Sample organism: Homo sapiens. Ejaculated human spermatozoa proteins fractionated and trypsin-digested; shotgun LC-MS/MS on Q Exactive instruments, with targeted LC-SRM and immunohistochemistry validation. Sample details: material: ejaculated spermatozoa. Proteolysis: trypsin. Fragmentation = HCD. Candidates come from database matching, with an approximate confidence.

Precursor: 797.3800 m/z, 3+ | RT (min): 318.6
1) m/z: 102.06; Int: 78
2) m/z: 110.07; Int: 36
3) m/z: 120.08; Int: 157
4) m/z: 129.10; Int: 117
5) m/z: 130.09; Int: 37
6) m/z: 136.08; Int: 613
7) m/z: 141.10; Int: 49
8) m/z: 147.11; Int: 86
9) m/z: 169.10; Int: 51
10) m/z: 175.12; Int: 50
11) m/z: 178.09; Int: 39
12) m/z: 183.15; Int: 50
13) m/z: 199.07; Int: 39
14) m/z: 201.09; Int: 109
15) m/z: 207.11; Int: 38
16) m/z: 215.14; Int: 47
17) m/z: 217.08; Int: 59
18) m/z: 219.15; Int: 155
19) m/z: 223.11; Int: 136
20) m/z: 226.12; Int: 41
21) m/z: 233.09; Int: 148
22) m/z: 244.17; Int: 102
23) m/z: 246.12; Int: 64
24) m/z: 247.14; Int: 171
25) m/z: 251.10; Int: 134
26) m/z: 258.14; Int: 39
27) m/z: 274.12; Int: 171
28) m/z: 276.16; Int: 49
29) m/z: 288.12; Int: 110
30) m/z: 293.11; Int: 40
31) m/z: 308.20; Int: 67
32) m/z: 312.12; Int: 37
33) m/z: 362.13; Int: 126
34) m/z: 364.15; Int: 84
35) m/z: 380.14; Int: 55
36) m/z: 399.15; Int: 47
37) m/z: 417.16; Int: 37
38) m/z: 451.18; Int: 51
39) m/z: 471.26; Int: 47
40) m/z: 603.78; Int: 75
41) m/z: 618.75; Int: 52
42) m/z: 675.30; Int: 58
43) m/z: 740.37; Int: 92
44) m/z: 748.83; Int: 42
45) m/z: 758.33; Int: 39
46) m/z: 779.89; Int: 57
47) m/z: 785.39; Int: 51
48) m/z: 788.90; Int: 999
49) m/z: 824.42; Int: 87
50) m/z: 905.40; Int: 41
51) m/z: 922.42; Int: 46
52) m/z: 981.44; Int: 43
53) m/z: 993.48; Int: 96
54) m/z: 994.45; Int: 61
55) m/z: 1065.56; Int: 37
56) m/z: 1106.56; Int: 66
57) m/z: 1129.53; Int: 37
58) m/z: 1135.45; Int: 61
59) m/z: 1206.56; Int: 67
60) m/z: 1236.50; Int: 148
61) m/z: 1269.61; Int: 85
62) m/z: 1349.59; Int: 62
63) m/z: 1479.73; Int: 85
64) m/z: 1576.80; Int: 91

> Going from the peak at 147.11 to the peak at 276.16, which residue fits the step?
The spacing of 129.05 matches glutamate (E), whose residue mass is 129.04.

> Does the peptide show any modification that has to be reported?
No.

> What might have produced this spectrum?
YSEAEYAPPIYIAEMEKEEK (90%)

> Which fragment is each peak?
102.06 [imm(E)]; 129.10 [y1-H2O]; 130.09 [y1-NH3]; 136.08 [imm(Y)]; 141.10 [internal AP-CO]; 147.11 [y1]; 169.10 [internal AP]; 199.07 [internal SE-H2O]; 201.09 [internal EA]; 217.08 [internal SE]; 223.11 [a2]; 233.09 [b2-H2O]; 251.10 [b2]; 258.14 [y2-H2O]; 276.16 [y2]; 288.12 [internal SEA]; 293.11 [internal EY]; 308.20 [internal PPI]; 362.13 [b3-H2O]; 364.15 [internal AEY]; 380.14 [b3]; 417.16 [internal SEAE]; 451.18 [b4]; 471.26 [internal PPIY]; 740.37 [y12(2+)]; 779.89 [y13-H2O(2+)]; 788.90 [y13(2+)]; 824.42 [y14(2+)]; 922.42 [y7]; 1269.61 [y10]; 1479.73 [y12]; 1576.80 [y13]